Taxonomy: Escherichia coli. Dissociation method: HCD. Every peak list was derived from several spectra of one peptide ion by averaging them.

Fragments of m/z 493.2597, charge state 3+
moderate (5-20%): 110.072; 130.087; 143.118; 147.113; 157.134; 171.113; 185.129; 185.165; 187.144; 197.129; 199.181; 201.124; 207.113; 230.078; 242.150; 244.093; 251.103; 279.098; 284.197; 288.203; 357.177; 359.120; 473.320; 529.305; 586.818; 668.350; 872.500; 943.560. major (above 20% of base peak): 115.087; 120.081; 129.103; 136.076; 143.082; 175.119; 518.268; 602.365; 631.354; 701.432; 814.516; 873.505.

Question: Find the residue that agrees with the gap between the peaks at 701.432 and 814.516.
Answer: The spacing of 113.084 matches leucine or isoleucine (L/I), whose residue mass is 113.084.

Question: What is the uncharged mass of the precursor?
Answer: Result 1476.757 Da; calc: (m/z − 1.00728) × 3.

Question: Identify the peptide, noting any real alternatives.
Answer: AAYDNELVEAVKR (high, 99%)

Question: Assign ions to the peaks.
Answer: 115.09 -> a_2; 136.08 -> Y immonium; 143.08 -> b_2; 143.12 -> internal-AV-CO; 171.11 -> internal-AV; 175.12 -> y_1; 230.08 -> internal-DN; 244.09 -> internal-NE; 251.10 -> internal-YD-CO; 279.10 -> internal-YD; 357.18 -> internal-NEL; 359.12 -> internal-DNE; 473.32 -> y_4; 529.31 -> y_9++; 586.82 -> y_10++; 602.37 -> y_5; 668.35 -> y_11++; 701.43 -> y_6; 814.52 -> y_7; 943.56 -> y_8

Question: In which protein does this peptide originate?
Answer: Probable L,D-transpeptidase YcbB (ycbB, P22525), residues 315 to 327.

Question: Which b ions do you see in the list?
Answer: b2.

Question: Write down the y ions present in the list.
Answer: y1, y4, y5, y6, y7, y8, y9, y10 and y11.